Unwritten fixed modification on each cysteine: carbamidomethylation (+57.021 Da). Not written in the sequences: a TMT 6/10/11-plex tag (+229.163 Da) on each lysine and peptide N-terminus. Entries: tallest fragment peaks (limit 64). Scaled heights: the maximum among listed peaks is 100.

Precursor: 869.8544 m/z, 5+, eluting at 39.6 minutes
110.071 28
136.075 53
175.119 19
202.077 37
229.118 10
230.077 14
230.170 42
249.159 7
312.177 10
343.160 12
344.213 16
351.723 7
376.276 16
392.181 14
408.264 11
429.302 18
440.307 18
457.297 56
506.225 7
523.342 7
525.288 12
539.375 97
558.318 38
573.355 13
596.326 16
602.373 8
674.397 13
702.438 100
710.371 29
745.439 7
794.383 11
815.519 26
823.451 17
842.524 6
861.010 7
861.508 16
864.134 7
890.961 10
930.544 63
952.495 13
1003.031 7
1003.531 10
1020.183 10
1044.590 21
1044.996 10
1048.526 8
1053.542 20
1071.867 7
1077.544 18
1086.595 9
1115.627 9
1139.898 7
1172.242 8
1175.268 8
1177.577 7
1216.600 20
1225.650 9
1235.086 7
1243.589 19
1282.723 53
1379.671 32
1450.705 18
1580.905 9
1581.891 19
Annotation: y(1) = 175.119; y(2) = 312.177; y(4) = 525.288; y(5) = 596.326; y(6) = 710.371; y(7) = 823.451; y(8) = 952.495; y(9) = 1053.542; y(10) = 1216.600; y(11) = 1379.671; y(12) = 1450.705; y(13)(2+) = 794.383; y(17)(2+) = 1044.996; y(21)(2+) = 1243.589; y(24)(3+) = 1020.183; y(26)(3+) = 1077.544; y(29)(3+) = 1177.577; b(2) = 440.307; b(3) = 539.375; b(4) = 702.438; b(5) = 815.519; b(6) = 930.544; b(7) = 1044.590; b(8) = 1115.627; y(21)-NH3(2+) = 1235.086; internal-LD = 229.118; internal-DN = 230.077; internal-LDN = 343.160; internal-YLD = 392.181; internal-YLDN = 506.225; internal-SQK = 573.355; imm(H) = 110.071; imm(Y) = 136.075; whole tag = 230.170
Matches:
- PLVYLDNAATSQKPNSVLEVCHAYYTELNANVHR 99%
Error: -0.2 ppm | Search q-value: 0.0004

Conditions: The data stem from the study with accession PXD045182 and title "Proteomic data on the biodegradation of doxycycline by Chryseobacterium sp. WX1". The material is from Chryseobacterium sp. P567. Sample details: strain: WX1; material: cells; time: 24 h; medium: doxycycline degradation medium. The protease here was trypsin. Spectra were acquired by HCD fragmentation; the instrument was Orbitrap Exploris 480.